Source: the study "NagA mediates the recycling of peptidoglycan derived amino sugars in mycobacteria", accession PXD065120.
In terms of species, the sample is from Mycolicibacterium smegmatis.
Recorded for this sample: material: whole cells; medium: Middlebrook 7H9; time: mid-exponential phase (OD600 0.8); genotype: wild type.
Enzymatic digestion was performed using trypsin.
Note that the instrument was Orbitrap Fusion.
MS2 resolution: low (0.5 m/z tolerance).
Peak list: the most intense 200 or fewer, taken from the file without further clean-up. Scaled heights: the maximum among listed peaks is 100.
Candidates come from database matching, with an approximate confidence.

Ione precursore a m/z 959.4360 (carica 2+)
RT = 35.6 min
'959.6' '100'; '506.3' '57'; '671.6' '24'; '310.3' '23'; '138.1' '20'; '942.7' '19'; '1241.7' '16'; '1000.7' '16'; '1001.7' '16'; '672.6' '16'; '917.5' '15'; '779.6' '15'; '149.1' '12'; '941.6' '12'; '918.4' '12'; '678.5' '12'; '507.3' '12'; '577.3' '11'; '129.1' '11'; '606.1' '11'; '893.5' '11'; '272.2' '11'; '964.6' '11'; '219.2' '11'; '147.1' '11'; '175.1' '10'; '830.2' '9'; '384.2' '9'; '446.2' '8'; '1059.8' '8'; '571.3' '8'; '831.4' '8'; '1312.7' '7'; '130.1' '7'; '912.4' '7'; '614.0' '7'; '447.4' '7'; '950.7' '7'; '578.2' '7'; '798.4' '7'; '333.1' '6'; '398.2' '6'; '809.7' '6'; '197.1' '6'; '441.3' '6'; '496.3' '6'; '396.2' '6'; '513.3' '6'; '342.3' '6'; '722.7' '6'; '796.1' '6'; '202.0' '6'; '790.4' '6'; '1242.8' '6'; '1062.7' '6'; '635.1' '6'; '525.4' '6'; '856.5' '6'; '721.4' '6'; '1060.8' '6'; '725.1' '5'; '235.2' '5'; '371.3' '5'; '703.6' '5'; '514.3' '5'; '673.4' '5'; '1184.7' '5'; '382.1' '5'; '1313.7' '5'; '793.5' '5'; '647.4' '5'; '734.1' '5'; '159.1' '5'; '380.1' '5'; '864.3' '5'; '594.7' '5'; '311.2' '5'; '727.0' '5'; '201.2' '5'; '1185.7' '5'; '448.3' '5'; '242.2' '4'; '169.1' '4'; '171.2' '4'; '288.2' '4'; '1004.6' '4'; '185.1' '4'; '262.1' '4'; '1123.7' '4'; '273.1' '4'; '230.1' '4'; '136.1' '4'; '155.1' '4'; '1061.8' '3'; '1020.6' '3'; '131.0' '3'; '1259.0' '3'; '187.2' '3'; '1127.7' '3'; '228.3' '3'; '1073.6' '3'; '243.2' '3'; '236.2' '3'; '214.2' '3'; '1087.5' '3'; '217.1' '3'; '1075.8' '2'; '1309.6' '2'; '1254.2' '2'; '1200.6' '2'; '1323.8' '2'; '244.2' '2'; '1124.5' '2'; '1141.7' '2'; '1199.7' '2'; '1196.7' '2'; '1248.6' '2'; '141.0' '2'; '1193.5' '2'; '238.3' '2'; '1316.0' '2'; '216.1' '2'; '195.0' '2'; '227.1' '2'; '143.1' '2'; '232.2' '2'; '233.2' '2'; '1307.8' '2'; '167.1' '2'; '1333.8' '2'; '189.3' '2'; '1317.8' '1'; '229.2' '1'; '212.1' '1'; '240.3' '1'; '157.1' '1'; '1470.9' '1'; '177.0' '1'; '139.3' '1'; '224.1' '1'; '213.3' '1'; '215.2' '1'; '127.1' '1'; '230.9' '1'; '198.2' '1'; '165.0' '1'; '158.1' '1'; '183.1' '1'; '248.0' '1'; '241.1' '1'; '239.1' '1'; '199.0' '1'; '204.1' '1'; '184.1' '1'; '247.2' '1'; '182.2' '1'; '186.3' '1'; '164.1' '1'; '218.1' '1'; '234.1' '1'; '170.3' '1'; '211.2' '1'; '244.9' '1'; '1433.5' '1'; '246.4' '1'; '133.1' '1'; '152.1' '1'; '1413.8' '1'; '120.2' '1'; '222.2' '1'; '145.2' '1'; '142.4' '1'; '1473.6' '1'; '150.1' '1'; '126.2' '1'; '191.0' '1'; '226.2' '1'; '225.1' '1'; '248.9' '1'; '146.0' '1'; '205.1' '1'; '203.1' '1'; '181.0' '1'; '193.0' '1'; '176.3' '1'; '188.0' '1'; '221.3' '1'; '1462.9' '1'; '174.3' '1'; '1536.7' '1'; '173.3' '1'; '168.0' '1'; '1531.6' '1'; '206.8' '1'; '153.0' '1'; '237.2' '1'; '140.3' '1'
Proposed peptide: AM[Oxidation]NDGTAGGYATNTAPVYK (almost certain, 99%)
Share of listed intensity explained: 26%
Backbone bonds with an ion: 14 of 18
Protein match: Flavin-dependent monooxygenase, oxygenase subunit HsaA (MSMEI_5877, I7FLY1)
Location: 214-232
Neutral mass: 1916.857 Da
Order not fixed by the main ion series: A1-M2, G5-T6, T12-N13, P16-V17
Interpreted peaks: y1 147.1, y2 310.3, y4 506.3, y5 577.3, y6 678.5, y8 893.5, y9 964.6, y10 1127.7, y11 1184.7, y12 1241.7, y13 1312.7, y15 1470.9, y16++ 793.5, b2 219.2, b3 333.1, b6 606.1, b8 734.1, y1-H2O 129.1, b2-H2O 201.2, prec-H2O++ 950.7, imm Y 136.1, y4 M+1 507.3, y11 M+1 1185.7, y12 M+1 1242.8, y13 M+1 1313.7